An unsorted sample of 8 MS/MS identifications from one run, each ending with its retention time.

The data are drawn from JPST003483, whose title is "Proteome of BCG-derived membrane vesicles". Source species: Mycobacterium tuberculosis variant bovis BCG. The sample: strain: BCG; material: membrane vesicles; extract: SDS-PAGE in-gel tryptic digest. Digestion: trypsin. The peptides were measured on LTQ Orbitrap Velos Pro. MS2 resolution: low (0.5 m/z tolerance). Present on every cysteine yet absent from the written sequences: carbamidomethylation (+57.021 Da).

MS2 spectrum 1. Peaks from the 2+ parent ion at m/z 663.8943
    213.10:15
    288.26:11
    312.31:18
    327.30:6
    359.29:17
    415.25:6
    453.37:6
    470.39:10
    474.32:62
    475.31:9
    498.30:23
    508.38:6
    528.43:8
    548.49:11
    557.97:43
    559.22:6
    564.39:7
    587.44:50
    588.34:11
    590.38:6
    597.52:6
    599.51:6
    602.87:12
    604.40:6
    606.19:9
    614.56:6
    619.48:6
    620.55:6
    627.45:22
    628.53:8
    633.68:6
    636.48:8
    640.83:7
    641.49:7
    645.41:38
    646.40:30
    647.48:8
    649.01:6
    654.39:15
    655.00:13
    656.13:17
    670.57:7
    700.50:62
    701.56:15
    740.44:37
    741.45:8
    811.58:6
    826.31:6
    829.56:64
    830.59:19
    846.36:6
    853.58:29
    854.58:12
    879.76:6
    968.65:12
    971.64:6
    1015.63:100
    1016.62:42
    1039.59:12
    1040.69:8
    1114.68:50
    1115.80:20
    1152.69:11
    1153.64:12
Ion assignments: y8 = 1015.63; y7 = 829.56; y6 = 700.50; y4 = 474.32; y9 = 1114.68; y5 = 587.44; y9++ = 557.97; y8 isotope = 1016.62; b6 = 740.44; b7 = 853.58; b4 = 498.30; b5 = 627.45; y9 isotope = 1115.80; y7 isotope = 830.59; b3 = 312.31; y3 = 359.29; b2 = 213.10; y6 isotope = 701.56; p-H2O++ = 655.00; b7 isotope = 854.58; b9 = 1039.59; b8 = 968.65; y5 isotope = 588.34; b10 = 1152.69; y2 = 288.26; a4 = 470.39; y4 isotope = 475.31; b5 isotope = 628.53; b9 isotope = 1040.69; b6 isotope = 741.45; y10++ = 614.56; y8++ = 508.38; y7++ = 415.25; y7-H2O = 811.58; a5 = 599.51
Leading candidate: VLVWELIDALR
Match confidence: very high
tR = 44.7 min

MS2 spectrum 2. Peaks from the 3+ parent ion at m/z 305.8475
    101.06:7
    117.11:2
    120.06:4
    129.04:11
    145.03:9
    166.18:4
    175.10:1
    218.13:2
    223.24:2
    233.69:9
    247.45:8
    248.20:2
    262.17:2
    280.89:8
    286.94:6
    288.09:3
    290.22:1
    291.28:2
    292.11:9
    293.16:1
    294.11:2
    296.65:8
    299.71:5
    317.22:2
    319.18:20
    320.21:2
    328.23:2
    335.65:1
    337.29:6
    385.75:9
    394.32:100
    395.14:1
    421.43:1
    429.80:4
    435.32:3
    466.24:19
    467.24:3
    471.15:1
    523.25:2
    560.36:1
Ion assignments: y7++ = 394.32; b2 = 129.04; y5++ = 280.89; a2 = 101.06; y6++ = 337.29; y8++ = 429.80; y2 = 218.13; y3 = 317.22
Leading candidate: GANLDKVAK
Match confidence: very high
tR = 18.2 min

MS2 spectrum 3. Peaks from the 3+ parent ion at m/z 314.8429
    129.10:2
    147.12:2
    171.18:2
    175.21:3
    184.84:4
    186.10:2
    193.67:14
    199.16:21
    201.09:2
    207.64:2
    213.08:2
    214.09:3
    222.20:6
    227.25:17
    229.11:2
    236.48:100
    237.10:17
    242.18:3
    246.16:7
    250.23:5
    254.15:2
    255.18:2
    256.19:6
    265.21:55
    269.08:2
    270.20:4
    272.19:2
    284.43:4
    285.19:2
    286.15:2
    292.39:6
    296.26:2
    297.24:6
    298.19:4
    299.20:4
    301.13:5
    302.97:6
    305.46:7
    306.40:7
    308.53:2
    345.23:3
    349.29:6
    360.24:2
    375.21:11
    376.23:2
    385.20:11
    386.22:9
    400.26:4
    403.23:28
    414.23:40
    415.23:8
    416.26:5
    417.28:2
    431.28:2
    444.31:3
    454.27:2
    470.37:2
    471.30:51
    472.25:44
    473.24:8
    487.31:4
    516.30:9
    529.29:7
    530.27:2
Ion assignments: y5++ = 265.21; b5 = 471.30; b4 = 414.23; b5-H2O++ = 227.25; y4++ = 237.10; y3 = 375.21; b4 isotope = 415.23; y5 = 529.29; y2 = 246.16; b3 = 301.13; b2 = 214.09; y1 = 175.21; a1 = 129.10; y5 isotope = 530.27; y3 isotope = 376.23
Leading candidate: RGSIGPEAR
Match confidence: very high
tR = 17.3 min

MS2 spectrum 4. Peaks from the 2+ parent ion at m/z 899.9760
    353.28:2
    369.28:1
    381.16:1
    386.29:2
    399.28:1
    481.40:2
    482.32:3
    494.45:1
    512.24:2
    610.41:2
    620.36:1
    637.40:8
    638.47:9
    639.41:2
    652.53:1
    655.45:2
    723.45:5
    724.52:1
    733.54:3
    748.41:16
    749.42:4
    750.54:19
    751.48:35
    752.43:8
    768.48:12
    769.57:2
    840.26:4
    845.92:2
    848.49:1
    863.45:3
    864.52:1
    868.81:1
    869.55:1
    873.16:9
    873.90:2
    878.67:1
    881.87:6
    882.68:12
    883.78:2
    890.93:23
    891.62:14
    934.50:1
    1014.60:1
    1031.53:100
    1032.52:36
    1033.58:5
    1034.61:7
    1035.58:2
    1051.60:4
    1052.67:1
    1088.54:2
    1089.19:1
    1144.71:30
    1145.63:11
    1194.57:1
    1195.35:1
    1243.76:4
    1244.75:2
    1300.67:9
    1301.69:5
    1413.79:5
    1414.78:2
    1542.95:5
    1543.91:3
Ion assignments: y9 = 1031.53; y9 isotope = 1032.52; b7-NH3 = 751.48; y10 = 1144.71; p-H2O++ = 890.93; b7-H2O = 750.54; y6 = 748.41; b7 = 768.48; y10 isotope = 1145.63; b6-NH3 = 638.47; y12 = 1300.67; b7-NH3 isotope = 752.43; b6-H2O = 637.40; b10-NH3 = 1034.61; y13 = 1413.79; y12 isotope = 1301.69; y14 = 1542.95; y11 = 1243.76; y6 isotope = 749.42; b10 = 1051.60; y7 = 863.45; b4-NH3 = 482.32; y14 isotope = 1543.91; b6 = 655.45; y13 isotope = 1414.78; b10-NH3 isotope = 1035.58; y11 isotope = 1244.75; b6-NH3 isotope = 639.41; b7 isotope = 769.57; y7 isotope = 864.52; b10 isotope = 1052.67
Leading candidate: QKELGVIPADCQLTAR
Match confidence: very high
tR = 28.0 min

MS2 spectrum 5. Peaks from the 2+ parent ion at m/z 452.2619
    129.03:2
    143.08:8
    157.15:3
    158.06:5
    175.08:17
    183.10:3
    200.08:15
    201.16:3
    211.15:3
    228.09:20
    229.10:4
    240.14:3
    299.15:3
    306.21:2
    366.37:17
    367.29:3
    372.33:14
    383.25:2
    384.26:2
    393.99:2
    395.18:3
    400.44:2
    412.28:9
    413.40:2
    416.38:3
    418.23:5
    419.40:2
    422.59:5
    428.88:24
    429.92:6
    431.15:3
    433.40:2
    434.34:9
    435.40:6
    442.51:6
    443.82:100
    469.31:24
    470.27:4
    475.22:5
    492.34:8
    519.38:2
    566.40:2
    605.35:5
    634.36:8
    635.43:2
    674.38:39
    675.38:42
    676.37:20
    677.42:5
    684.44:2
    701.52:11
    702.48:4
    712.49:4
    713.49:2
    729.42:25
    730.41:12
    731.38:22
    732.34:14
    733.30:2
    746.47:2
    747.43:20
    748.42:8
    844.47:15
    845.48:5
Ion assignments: b7 = 729.42; b5 = 469.31; y6 = 676.37; b2 = 228.09; y7 = 747.43; y1 = 175.08; a2 = 200.08; b4 = 412.28; y7 isotope = 748.42; y4 = 492.34; y3-NH3 = 418.23; y1-NH3 = 158.06; y5 = 605.35; y6 isotope = 677.42; y4-NH3 = 475.22; b5 isotope = 470.27; y1-H2O = 157.15; b4-NH3 = 395.18; b3 = 299.15; b2-NH3 = 211.15; b6 = 566.40; b4 isotope = 413.40; a1 = 129.03
Leading candidate: RAALGPYR
Match confidence: very high
tR = 20.8 min

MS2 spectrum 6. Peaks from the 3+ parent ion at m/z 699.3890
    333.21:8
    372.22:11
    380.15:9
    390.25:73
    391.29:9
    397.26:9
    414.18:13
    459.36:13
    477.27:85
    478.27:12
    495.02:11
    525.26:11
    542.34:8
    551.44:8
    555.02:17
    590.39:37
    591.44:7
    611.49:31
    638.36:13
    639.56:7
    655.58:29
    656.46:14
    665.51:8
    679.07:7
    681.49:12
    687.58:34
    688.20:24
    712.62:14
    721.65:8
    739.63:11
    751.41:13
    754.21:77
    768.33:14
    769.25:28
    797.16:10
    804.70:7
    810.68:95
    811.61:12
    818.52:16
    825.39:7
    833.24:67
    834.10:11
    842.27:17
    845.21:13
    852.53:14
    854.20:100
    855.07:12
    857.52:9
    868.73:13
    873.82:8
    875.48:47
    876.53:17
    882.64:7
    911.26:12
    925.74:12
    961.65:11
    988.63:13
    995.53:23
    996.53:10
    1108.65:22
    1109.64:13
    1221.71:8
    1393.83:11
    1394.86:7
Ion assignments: b19++ = 854.20; b18++ = 810.68; y5 = 477.27; b17++ = 754.21; y4 = 390.25; y18-H2O++ = 833.24; y9 = 875.48; y6 = 590.39; b14++ = 611.49; b12 = 995.53; b13 = 1108.65; y18++ = 842.27; y9 isotope = 876.53; b13++ = 555.02; y8 = 818.52; y15-H2O++ = 712.62; b9 = 768.33; y19-H2O++ = 868.73; b8-NH3 = 638.36; b13 isotope = 1109.64; b5 = 414.18; b9-NH3 = 751.41; b19-H2O++ = 845.21; y10 = 988.63; b21++ = 911.26; y5 isotope = 478.27; y20-H2O++ = 925.74; y4-H2O = 372.22; b7-NH3 = 525.26; b16 = 1393.83; y10++ = 495.02; b22++ = 961.65; b12 isotope = 996.53; y4 isotope = 391.29; b5-NH3 = 397.26; y9-H2O = 857.52; y11++ = 551.44; b7 or y11-H2O++ = 542.34; y15++ = 721.65; y3 = 333.21; b14 = 1221.71; y17-H2O++ = 804.70; y6 isotope = 591.44; b16 isotope = 1394.86; b10 = 825.39
Leading candidate: GGNNAGAILGGIIIGDLLSGGTR
Match confidence: very high
tR = 46.1 min

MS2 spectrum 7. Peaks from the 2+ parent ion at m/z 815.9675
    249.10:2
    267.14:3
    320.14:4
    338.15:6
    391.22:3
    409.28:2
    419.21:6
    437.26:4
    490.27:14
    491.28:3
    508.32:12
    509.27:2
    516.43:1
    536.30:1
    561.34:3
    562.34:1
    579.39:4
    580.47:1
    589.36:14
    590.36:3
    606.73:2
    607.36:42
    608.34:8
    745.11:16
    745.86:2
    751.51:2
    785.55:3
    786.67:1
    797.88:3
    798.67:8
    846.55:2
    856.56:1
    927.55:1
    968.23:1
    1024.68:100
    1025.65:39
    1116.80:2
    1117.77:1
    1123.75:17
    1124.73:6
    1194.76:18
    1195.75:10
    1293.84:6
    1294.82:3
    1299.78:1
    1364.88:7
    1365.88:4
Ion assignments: y12 = 1024.68; b6 = 607.36; y12 isotope = 1025.65; y14 = 1194.76; y13 = 1123.75; b5-H2O = 490.27; b6-H2O = 589.36; b5 = 508.32; y14 isotope = 1195.75; b6 isotope = 608.34; y16 = 1364.88; y13 isotope = 1124.73; y15 = 1293.84; b3 = 338.15; b4-H2O = 419.21; b4 = 437.26; a6 = 579.39; b3-H2O = 320.14; y16 isotope = 1365.88; y9 = 785.55; y15 isotope = 1294.82; b2 = 267.14; b2-H2O = 249.10; b9 = 846.55; b5 isotope = 509.27; y9 isotope = 786.67; y6 = 516.43; b14 = 1299.78
Leading candidate: EHAVAVPAAGLVAIAGGK
Match confidence: very high
tR = 31.9 min

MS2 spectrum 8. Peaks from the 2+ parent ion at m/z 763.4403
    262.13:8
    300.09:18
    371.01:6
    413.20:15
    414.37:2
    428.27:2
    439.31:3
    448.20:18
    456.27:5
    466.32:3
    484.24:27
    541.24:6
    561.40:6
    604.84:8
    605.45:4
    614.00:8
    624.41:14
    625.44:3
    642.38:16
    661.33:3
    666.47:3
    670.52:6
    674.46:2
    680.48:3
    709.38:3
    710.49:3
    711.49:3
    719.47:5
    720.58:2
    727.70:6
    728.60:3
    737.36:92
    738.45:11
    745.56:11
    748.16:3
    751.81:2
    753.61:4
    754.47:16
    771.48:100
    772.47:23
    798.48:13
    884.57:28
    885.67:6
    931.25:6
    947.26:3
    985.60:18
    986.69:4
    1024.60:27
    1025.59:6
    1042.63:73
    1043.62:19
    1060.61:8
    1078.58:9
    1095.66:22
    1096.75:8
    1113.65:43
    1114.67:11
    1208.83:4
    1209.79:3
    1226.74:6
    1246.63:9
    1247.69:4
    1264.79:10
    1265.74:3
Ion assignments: y6 = 771.48; b8-H2O = 737.36; y9 = 1042.63; y10 = 1113.65; y7 = 884.57; b5 = 484.24; y9-H2O = 1024.60; y6 isotope = 772.47; y10-H2O = 1095.66; y9 isotope = 1043.62; y3 = 448.20; b3 = 300.09; y8 = 985.60; b7 = 642.38; b4 = 413.20; b7-H2O = 624.41; b8-H2O isotope = 738.45; y10 isotope = 1114.67; b12 = 1264.79; b11 = 1078.58; y11-H2O++ = 604.84; y2 = 262.13; y11++ = 614.00; y10-H2O isotope = 1096.75; b11-H2O = 1060.61; y4 = 561.40; y7 isotope = 885.67; y12++ = 670.52; b6 = 541.24; y11 = 1226.74; a5 = 456.27; y8 isotope = 986.69; y11-H2O = 1208.83; b12 isotope = 1265.74; b5-H2O = 466.32; b7-H2O isotope = 625.44; b4 isotope = 414.37; y5 = 674.46
Leading candidate: DALLAGTLPLLWSR
Match confidence: very high
tR = 42.8 min